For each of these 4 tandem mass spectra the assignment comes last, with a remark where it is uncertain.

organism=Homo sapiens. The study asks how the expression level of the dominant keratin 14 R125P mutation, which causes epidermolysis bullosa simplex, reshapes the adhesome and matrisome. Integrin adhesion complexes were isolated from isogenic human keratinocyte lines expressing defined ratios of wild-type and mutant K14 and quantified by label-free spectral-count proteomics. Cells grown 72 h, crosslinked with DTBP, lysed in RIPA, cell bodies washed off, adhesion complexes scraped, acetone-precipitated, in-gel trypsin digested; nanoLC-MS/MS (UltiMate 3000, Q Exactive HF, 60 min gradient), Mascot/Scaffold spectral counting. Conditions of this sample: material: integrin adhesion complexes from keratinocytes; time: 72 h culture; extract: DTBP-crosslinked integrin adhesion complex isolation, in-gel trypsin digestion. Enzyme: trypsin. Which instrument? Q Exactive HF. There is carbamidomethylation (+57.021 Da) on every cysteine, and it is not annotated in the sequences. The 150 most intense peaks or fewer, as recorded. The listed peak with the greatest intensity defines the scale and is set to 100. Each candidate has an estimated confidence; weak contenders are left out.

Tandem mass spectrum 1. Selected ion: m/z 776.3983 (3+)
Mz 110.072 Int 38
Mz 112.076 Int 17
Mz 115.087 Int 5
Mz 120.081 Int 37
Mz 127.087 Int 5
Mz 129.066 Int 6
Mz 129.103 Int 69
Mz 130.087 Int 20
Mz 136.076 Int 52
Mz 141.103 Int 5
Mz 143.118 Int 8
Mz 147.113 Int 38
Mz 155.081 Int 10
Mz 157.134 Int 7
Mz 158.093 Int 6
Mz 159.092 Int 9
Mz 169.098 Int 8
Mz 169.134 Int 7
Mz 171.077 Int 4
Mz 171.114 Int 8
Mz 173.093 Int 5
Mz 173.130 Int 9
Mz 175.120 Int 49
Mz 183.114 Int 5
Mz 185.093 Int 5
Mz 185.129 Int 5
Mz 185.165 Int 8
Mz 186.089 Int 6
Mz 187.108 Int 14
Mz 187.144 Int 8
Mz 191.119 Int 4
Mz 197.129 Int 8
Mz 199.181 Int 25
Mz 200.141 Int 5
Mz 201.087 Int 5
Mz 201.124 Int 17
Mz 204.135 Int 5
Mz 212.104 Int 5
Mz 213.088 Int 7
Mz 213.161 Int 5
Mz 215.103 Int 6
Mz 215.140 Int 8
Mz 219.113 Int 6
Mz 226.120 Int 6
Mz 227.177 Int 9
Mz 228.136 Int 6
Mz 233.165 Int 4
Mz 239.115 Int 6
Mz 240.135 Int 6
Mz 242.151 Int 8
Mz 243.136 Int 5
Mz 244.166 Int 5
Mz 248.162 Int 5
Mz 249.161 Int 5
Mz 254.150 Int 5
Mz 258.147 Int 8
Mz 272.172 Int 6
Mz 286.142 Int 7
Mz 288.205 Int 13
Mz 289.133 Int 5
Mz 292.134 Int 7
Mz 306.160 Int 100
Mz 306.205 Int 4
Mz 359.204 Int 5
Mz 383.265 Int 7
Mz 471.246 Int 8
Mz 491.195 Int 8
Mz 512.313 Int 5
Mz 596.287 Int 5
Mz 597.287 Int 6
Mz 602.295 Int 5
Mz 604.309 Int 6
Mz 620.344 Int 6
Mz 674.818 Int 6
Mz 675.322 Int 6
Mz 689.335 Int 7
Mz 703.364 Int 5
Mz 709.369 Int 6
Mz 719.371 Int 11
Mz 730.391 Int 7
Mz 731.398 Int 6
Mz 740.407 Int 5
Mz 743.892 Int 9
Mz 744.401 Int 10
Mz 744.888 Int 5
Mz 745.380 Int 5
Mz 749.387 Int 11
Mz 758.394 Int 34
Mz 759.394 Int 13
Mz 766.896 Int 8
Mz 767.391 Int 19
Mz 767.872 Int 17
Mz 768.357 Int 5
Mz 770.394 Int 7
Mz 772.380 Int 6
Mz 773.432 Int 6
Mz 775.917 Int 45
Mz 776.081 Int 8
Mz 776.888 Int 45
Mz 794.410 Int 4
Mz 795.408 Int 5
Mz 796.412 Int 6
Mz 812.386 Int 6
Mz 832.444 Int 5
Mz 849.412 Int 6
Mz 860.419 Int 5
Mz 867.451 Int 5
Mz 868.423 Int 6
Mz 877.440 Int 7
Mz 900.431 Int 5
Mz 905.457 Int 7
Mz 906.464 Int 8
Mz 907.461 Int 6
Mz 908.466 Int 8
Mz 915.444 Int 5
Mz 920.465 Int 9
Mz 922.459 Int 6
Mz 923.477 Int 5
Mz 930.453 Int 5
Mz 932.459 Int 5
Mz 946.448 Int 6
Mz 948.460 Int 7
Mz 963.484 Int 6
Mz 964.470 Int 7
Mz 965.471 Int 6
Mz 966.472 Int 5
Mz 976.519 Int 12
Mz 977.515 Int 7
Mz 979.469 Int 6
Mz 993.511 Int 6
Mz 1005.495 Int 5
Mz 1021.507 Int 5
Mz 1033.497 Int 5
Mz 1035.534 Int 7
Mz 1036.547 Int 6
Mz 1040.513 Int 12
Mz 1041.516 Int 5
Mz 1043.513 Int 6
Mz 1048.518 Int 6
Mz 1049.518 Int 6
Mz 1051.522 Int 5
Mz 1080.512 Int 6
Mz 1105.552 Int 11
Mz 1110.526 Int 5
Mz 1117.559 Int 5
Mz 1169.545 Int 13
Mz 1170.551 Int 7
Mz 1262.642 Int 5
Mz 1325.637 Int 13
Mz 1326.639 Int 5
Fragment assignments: no assignments
Proposed peptides: no peptide assigned

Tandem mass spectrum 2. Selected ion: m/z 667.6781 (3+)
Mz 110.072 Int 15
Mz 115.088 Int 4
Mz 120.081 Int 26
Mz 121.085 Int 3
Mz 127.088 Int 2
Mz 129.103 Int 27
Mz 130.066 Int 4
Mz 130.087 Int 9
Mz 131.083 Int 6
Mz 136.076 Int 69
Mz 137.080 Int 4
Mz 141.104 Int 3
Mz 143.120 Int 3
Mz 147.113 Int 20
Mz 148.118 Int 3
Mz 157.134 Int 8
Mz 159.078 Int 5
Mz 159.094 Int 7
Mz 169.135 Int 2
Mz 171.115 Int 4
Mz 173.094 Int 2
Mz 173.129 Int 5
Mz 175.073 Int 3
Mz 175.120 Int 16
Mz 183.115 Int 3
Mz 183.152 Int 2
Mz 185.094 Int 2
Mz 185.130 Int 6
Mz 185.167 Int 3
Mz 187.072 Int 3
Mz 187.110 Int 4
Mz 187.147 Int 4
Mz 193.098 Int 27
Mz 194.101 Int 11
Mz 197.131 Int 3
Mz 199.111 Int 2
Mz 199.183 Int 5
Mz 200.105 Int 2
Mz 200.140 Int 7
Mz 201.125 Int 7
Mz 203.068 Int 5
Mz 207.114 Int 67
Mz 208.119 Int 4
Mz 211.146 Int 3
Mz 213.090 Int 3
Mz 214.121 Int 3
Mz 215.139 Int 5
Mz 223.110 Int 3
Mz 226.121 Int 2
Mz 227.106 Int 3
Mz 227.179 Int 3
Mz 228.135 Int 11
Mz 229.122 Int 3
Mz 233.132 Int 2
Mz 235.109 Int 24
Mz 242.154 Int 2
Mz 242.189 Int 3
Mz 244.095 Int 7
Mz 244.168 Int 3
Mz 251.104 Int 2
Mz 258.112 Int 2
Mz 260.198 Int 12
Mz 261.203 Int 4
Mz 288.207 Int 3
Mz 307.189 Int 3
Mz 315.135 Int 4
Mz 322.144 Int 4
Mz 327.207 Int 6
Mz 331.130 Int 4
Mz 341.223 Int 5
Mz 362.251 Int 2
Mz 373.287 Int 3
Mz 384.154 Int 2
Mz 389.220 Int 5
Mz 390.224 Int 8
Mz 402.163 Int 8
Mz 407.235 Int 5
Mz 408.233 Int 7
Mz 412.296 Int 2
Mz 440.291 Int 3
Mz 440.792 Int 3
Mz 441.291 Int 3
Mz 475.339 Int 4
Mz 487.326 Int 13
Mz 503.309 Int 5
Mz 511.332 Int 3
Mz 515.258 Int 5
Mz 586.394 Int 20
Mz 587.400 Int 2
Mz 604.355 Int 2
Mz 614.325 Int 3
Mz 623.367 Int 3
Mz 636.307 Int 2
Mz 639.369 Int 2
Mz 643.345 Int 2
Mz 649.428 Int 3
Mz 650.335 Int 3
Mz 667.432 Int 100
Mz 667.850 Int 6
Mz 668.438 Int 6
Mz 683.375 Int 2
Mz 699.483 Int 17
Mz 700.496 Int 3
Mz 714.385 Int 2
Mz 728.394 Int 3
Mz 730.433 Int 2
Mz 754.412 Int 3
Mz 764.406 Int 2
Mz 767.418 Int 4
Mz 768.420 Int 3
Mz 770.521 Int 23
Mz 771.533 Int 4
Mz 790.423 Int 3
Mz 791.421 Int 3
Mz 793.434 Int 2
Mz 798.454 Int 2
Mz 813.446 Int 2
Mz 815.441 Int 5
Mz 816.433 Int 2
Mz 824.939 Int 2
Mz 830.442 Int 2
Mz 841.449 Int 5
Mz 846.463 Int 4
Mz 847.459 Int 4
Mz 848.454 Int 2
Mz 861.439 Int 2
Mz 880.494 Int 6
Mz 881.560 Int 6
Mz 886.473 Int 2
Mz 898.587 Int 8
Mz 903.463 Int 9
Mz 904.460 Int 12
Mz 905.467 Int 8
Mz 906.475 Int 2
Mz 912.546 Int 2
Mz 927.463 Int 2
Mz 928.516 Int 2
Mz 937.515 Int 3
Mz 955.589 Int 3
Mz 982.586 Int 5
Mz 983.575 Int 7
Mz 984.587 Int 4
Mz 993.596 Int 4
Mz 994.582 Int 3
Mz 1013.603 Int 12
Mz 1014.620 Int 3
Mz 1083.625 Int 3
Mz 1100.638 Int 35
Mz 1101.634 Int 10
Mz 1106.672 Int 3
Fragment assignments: no assignments
Proposed peptides: no reliable match

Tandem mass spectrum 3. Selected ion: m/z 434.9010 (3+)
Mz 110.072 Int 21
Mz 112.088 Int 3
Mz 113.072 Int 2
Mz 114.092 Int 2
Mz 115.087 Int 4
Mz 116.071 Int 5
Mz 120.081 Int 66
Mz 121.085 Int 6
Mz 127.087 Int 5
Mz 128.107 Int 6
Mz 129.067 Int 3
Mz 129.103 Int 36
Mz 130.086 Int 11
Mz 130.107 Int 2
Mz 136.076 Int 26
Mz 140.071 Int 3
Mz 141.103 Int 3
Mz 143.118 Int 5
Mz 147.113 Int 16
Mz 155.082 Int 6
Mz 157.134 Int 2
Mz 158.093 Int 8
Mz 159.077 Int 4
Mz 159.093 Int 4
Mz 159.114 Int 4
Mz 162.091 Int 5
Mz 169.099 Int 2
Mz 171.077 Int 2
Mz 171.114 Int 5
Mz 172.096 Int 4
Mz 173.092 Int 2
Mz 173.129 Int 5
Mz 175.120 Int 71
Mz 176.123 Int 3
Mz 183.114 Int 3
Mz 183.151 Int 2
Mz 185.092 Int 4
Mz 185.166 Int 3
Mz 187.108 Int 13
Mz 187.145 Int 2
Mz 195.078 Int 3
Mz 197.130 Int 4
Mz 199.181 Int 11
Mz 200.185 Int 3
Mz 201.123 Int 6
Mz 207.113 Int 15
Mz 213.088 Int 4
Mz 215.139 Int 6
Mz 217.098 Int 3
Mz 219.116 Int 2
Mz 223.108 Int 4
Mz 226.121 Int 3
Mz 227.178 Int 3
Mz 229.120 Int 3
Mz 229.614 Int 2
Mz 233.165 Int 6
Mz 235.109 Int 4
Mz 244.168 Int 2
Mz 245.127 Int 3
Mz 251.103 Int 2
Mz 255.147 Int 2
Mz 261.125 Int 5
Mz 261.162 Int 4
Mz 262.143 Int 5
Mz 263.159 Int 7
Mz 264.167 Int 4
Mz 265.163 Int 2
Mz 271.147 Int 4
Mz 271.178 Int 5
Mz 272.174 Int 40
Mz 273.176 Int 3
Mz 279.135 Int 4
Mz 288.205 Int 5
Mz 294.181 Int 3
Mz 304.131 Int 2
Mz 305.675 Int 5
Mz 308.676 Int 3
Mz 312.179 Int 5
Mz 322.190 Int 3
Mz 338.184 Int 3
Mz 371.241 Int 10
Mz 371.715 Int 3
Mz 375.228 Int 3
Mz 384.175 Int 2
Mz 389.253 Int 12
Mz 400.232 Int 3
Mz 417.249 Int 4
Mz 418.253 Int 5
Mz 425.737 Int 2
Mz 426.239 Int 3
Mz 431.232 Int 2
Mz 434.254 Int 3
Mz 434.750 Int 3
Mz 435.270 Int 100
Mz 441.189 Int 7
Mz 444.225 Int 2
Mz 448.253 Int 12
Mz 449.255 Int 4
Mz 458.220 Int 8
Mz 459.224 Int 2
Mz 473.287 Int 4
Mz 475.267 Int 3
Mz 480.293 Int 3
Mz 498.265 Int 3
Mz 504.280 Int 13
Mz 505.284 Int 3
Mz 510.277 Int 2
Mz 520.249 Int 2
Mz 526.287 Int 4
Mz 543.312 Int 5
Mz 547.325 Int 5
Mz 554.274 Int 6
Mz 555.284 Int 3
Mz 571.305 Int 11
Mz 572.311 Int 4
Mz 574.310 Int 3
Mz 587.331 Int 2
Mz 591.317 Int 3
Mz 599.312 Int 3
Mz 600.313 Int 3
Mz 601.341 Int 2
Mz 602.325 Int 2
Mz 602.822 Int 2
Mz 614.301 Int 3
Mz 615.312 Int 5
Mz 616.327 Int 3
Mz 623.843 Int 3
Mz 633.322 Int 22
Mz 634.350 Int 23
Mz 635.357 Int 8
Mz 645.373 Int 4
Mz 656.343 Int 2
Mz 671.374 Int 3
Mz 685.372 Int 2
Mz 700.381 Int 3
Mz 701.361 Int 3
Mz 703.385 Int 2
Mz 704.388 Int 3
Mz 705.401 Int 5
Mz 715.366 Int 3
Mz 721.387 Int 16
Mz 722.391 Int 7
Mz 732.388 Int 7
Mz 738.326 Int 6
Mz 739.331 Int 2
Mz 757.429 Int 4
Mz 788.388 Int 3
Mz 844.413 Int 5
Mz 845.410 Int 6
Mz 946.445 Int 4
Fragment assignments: no assignments
Proposed peptides: no reliable match

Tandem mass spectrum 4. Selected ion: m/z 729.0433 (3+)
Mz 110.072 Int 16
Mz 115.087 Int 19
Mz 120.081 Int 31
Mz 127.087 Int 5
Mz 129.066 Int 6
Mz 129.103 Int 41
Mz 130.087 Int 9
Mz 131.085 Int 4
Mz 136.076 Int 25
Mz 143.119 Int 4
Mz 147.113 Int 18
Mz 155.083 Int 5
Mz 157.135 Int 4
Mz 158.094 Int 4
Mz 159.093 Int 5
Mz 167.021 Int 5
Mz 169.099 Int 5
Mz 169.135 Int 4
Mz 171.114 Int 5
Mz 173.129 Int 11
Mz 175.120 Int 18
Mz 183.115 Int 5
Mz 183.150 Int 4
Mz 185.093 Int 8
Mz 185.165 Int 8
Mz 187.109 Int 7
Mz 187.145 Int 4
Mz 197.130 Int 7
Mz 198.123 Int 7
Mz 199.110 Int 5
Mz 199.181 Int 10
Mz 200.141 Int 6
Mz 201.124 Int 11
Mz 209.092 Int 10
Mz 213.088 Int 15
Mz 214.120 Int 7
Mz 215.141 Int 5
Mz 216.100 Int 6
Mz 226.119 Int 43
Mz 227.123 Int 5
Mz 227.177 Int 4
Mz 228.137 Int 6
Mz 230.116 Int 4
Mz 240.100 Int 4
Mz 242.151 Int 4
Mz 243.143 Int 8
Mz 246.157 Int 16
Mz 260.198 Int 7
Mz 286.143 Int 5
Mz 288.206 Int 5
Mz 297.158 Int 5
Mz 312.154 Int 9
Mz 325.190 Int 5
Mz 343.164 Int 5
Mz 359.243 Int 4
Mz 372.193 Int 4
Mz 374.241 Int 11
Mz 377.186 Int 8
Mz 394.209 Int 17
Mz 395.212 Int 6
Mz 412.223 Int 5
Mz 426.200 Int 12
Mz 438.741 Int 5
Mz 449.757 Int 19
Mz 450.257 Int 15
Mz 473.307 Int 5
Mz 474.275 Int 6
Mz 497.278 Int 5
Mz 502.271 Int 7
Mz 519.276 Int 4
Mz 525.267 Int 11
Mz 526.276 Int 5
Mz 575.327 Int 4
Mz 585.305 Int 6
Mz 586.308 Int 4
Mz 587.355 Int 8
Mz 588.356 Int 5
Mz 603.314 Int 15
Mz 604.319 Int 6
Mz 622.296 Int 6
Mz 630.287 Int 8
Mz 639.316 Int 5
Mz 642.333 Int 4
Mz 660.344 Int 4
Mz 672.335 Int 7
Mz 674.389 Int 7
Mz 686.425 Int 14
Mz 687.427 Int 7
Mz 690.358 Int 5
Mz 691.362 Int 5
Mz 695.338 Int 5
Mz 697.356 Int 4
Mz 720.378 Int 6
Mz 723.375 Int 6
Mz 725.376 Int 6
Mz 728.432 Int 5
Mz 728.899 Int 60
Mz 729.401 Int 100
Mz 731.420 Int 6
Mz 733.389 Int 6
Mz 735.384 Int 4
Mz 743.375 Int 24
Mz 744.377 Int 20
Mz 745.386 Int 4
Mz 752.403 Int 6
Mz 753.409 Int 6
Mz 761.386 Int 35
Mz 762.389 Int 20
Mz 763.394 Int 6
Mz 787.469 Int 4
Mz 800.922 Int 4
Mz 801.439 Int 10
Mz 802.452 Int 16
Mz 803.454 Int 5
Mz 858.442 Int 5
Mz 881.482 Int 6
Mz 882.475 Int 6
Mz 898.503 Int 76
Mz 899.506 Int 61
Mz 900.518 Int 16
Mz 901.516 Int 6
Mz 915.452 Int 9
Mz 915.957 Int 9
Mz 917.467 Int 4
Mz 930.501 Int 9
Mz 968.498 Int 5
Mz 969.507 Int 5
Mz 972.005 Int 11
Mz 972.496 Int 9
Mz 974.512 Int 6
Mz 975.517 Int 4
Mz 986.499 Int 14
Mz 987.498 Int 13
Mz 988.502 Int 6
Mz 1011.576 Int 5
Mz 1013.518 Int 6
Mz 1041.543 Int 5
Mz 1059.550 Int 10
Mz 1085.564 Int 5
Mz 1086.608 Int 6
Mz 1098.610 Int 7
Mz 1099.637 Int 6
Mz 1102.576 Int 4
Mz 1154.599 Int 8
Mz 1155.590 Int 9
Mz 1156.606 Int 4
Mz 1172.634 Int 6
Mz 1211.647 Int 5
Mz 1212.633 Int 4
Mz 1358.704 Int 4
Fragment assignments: no assignments
Proposed peptides: unidentified